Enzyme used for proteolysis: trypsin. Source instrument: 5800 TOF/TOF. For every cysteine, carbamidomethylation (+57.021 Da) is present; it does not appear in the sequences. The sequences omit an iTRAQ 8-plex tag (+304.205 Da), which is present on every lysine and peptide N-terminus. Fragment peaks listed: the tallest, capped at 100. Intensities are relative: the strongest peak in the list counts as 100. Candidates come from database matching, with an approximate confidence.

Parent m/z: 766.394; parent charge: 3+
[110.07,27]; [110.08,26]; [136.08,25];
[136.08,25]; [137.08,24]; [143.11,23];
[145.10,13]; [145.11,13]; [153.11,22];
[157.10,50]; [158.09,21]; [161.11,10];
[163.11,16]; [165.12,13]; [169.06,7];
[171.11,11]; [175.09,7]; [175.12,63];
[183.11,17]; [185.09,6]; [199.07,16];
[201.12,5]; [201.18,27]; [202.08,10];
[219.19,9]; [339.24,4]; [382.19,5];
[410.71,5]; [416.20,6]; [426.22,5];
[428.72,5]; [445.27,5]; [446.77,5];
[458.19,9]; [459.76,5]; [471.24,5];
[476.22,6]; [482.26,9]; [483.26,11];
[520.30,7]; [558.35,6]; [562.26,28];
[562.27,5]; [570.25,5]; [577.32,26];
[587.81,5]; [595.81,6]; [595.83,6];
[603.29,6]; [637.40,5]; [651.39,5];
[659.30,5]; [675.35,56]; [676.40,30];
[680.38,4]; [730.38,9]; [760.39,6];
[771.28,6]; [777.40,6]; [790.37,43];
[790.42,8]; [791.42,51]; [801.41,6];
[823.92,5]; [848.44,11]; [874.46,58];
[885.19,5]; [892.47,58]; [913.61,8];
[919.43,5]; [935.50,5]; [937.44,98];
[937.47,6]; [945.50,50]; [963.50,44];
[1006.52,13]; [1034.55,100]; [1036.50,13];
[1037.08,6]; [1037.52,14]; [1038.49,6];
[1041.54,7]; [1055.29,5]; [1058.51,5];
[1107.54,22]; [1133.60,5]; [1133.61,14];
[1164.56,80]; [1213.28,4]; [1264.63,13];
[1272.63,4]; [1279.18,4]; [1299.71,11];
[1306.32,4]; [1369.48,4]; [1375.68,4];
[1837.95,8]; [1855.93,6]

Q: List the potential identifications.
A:
1. GTGGVDTAAVGAVFDISNADR (99%)

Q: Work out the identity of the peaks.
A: 1034.55 b9 | 937.44 y8 | 1164.56 y11 | 175.12 y1 | 874.46 b7-H2O | 892.47 b7 | 675.35 y6 | 791.42 b6 | 945.50 b8-H2O | 157.10 internal GV | 963.50 b8 | 790.37 y7 | 676.40 b5 | 562.26 y5 | 577.32 b4 | 1107.54 y10 | 158.09 y1-NH3 | 183.11 internal IS-H2O | 1133.61 b10 | 1037.52 y9 iso1 | 1036.50 y9 | 171.11 internal AV | 202.08 internal SN | 520.30 b3 | 760.39 p-H2O+++ | 201.12 internal IS | 445.27 b2-H2O | 919.43 y8-H2O

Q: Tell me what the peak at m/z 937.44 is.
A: The peak at m/z 937.44 belongs to y8, i.e. the last 8 residues (FDISNADR), charge 1+.